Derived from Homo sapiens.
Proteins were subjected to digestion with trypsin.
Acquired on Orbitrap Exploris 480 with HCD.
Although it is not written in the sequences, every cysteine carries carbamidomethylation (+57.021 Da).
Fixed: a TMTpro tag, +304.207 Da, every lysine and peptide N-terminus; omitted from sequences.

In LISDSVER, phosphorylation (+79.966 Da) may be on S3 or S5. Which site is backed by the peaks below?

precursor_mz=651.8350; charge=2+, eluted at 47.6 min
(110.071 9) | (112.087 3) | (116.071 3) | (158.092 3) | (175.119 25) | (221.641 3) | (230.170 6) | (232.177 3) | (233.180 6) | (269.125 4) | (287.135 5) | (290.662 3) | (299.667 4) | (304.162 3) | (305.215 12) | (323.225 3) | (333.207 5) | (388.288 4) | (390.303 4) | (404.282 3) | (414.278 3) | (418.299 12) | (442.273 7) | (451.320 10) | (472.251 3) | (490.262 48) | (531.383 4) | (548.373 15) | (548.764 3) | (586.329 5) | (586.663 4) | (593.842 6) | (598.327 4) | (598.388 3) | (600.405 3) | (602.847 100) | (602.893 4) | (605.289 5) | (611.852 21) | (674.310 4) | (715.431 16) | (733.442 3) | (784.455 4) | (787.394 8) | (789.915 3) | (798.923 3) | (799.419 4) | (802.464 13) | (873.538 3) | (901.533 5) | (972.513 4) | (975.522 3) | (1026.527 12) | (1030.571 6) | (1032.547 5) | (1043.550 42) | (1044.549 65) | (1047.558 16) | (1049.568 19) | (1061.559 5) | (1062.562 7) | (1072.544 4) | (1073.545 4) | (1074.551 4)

The ion evidence from y4 at 490.262 and y5 at 605.289 matches a modified S3 and not a modification on S5. S3 bears the modification, and the peptide is LIS(+79.97)DSVER.

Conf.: 99%
Fragment matches:
* 175.119 = y1
* 304.162 = y2
* 490.262 = y4
* 605.289 = y5
* 418.299 = b1
* 531.383 = b2
* 158.092 = y1-NH3
* 287.135 = y2-NH3
* 472.251 = y4-H2O
* 674.310 = y6-H3PO4
* 787.394 = y7-H3PO4
* 600.405 = b3-H3PO4
* 715.431 = b4-H3PO4
* 802.464 = b5-H3PO4
* 901.533 = b6-H3PO4
* 1030.571 = b7-H3PO4
* 390.303 = a1
* 602.847 = precursor-H3PO4++
* 112.087 = imm. R-NH3
* 305.215 = tag ion